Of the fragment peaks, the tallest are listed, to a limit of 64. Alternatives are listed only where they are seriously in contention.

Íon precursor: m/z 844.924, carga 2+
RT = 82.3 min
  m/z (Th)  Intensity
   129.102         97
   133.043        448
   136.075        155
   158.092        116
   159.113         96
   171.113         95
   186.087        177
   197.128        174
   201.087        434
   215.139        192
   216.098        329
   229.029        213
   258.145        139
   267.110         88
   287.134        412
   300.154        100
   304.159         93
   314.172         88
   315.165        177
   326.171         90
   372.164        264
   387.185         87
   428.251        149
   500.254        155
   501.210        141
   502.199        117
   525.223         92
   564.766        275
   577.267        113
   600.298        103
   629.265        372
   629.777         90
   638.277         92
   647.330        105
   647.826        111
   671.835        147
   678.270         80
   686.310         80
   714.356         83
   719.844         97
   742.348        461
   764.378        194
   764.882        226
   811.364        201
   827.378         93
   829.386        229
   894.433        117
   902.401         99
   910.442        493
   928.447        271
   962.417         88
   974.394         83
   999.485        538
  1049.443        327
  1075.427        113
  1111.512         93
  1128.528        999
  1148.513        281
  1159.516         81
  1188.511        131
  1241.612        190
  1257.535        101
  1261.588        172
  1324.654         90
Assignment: SLNLLVSHFMENER
Assignment confidence: 90%
Next best: none close
Theoretical neutral mass: 1687.8352 Da
Backbone bonds with an ion: 6 of 13
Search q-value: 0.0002
Source protein: Ephexin-1 (NGEF, Q8N5V2)
Residues: 291-304
Observed mass: 1687.833 Da
Residues the ladder does not order: S1-N3, H8-N12, E13-R14
Peak labels: y1-NH3 at 158.09; y2-NH3 at 287.13; y2 at 304.16; b3 at 315.17; b4 at 428.25; y8++ at 525.22; y7 at 962.42; y8 at 1049.44; y9 at 1148.51; y10 at 1261.59

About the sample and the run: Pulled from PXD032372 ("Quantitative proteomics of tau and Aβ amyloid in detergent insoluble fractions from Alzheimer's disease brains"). The sample derives from Homo sapiens. Sample conditions: material: frontal cortex; clinical group: Alzheimer's disease. Enzyme used for proteolysis: trypsin. These are HCD spectra acquired on Orbitrap Eclipse.